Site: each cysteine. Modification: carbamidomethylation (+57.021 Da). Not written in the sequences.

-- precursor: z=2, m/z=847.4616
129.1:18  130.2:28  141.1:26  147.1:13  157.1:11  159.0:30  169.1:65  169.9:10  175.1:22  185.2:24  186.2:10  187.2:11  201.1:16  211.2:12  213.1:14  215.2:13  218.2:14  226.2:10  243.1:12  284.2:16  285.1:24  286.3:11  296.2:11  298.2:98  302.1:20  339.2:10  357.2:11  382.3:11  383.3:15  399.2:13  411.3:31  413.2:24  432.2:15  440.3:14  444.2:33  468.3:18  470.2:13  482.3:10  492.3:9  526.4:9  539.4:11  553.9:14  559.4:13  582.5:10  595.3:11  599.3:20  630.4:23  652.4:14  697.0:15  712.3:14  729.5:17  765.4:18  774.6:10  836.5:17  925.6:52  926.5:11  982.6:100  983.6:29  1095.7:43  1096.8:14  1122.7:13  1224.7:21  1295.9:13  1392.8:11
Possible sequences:
- WDPAELGPVVADLLAK, 0.99
Modified residues: none | Molecular formula: C79H124N18O23 | Monoisotopic mass: 1692.9087 Da | Cleavages seen: 12 of 15 | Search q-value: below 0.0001 | From protein: Short-chain dehydrogenase/reductase SDR (MSMEI_5838, I7GF94) | Protein positions: 276-291 | Observed mass: 1692.909 Da | Residues whose order the peaks leave open: W1-D2, P8-V9
Peak assignments:
- y1 +K, 147.1
- y2 +A, 218.2
- y4 +LL, 444.2
- y5 +D, 559.4
- y6 +A, 630.4
- y7 +V, 729.5
- y9 +PV, 925.6
- y10 +G, 982.6
- y11 +L, 1095.7
- y12 +E, 1224.7
- y13 +A, 1295.9
- y14 +P, 1392.8
- y14^2, 697.0
- b2 +WD, 302.1
- b3 +P, 399.2
- b4 +A, 470.2
- b5 +E, 599.3
- b6 +L, 712.3
- y1-H2O, 129.1
- y2-NH3, 201.1
- y9 isotope, 926.5
- y10 isotope, 983.6
- y11 isotope, 1096.8

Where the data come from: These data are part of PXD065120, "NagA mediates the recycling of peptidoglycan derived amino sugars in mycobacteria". The sample analysed here came from Mycolicibacterium smegmatis. Experimental condition: material: whole cells; medium: Middlebrook 7H9; time: mid-exponential phase (OD600 0.8); genotype: wild type. Proteolysis was carried out with trypsin. Data acquired on Orbitrap Fusion. Low-resolution MS/MS; allow 0.5 m/z on fragment masses.